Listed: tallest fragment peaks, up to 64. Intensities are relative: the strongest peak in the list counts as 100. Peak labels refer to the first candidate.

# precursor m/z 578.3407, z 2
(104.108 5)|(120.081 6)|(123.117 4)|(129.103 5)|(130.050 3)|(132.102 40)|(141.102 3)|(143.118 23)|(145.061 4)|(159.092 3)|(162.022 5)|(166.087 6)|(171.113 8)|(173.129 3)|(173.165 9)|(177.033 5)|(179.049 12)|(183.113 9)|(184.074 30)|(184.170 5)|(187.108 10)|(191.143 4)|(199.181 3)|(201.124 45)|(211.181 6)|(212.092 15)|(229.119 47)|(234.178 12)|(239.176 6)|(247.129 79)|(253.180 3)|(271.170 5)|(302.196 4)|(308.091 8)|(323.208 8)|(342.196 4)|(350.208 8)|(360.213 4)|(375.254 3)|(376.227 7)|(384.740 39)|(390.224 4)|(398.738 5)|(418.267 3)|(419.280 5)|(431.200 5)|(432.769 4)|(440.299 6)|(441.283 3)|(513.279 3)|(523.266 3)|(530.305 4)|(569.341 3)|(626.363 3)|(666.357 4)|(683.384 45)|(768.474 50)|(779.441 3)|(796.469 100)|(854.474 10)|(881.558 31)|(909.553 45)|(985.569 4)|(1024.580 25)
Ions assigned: 132.102: y1, 247.129: y2, 360.213: y3, 985.569: y8, 171.113: b2, 440.299: b4, 569.341: b5, 683.384: b6, 342.196: b6^2, 796.469: b7, 398.738: b7^2, 909.553: b8, 1024.580: b9, 229.119: y2-H2O, 854.474: y7-H2O, 666.357: b6-NH3, 779.441: b7-NH3, 390.224: b7-NH3^2, 143.118: a2, 768.474: a7, 881.558: a8, 513.279: int. LREN
First choice: GILRENIIDL
Confidence in the match: fairly high
Could also be: GIIRENIIDL (very low)
Modifications: none | Error: +0.8 ppm | Share of listed intensity explained: 62% | Backbone bonds with an ion: 7 of 9 | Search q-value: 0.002 | Neutral mass: 1154.667 Da | Order not fixed by the main ion series: G1-I2, L3-R4

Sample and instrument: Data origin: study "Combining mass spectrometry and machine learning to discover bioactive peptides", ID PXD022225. Organism: Mus musculus. Peptidome map of seven metabolically active mouse tissues (liver, muscle, ileum, brain, pancreas, epididymal and subcutaneous fat) from four diabetes-research mouse groups: leptin receptor-deficient db/db versus db/+ on C57BL/KS, and C57BL/6J on low-fat versus high-fat diet, with 12 animals per group. The data were used to train a machine learning model that ranks candidate bioactive peptides, some of which were then tested for function. Sample conditions: material: liver; strain: C57BL/KS; genotype: Lepr db/+; health: lean control; time: age 15 weeks. No protease digestion was performed before the peptides were measured. Which fragmentation method? HCD.